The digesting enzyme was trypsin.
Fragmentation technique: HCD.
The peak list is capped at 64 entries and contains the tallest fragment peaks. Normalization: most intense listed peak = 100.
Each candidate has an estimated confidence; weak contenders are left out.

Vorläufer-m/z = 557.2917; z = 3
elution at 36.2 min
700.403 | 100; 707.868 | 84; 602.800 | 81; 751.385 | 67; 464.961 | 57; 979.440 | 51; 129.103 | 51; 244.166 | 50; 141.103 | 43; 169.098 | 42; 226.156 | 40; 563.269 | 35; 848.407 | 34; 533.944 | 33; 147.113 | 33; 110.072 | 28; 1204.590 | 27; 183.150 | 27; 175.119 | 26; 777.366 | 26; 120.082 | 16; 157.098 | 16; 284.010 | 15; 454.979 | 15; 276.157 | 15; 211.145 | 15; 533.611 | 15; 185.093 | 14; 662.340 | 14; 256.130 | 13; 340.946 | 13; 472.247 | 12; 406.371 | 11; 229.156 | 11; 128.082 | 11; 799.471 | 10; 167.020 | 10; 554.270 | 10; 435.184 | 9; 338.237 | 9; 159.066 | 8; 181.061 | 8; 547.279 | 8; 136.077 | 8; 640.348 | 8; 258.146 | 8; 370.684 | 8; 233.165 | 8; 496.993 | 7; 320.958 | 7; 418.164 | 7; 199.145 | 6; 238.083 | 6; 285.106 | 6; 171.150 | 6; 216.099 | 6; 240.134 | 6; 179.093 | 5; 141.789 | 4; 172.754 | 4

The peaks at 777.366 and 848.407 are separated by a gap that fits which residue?
The residue mass of alanine (A) is 71.037, which matches the gap of 71.041.

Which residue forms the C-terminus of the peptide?
It is lysine (K).

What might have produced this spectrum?
APSPLPKMADVSAEEK 99%

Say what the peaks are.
[(707.868, "y13++"), (602.800, "y11++"), (751.385, "y14++"), (979.440, "y9+"), (129.103, "y1-H2O+"), (141.103, "a2+"), (169.098, "b2+"), (226.156, "internal PK"), (563.269, "y5+"), (848.407, "y8+"), (147.113, "y1+"), (1204.590, "y11+"), (183.150, "internal PL-CO"), (777.366, "y7+"), (157.098, "internal PS-CO"), (276.157, "y2+"), (211.145, "internal PL"), (533.611, "y15+++"), (185.093, "internal PS"), (662.340, "y6+"), (256.130, "b3+"), (472.247, "y13+++"), (554.270, "y10++"), (258.146, "y2-H2O+")]